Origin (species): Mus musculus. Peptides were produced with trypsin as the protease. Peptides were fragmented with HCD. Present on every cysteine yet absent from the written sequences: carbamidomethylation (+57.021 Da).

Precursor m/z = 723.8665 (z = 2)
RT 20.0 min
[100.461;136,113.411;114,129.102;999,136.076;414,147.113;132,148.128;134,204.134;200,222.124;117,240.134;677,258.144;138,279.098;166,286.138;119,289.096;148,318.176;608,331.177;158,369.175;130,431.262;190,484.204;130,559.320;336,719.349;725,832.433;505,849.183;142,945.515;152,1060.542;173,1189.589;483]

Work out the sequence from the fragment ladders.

For precursor m/z 723.8665 and charge 2+: neutral mass 1445.718 Da.

The y series goes from the C-terminus, and its starting value is water plus a proton (19.018):
y1 147.113: +128.095 = K
y2 204.134: +57.021 = G
y3 318.176: +114.042 = N
y4 431.262: +113.086 = L/I
y? 559.320: +128.058 = a gap, perhaps Q, or A + G
y? 719.349: +160.029 = C(+57.02)
y? 832.433: +113.084 = L/I
y? 945.515: +113.082 = L/I
y? 1060.542: +115.027 = D
y? 1189.589: +129.047 = E
Gap between the last y ion and the whole peptide (MH+): 257.14 = a gap, perhaps E + K, or R + T

The steps fix (257.14 Da)EDLLC(128.058 Da)LNGK, where a mass stands for residues that they leave open. Mass does not tell L from I, so L stands for either.

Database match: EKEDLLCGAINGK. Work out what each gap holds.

EK weighs 257.138, for the gap of 257.14.
GA weighs 128.059, for the gap of 128.058.
The whole peptide comes to 1445.718 Da, against 1445.718 measured.

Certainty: 99%
Assignments: 129.102 = y1-H2O | 719.349 = y7 | 240.134 = b2-H2O | 318.176 = y3 | 832.433 = y8 | 1189.589 = y11 | 559.320 = y6 | 204.134 = y2 | 431.262 = y4 | 1060.542 = y10 | 945.515 = y9 | 289.096 = internal CGA | 258.144 = b2 | 147.113 = y1 | 369.175 = b3-H2O | 484.204 = b4-H2O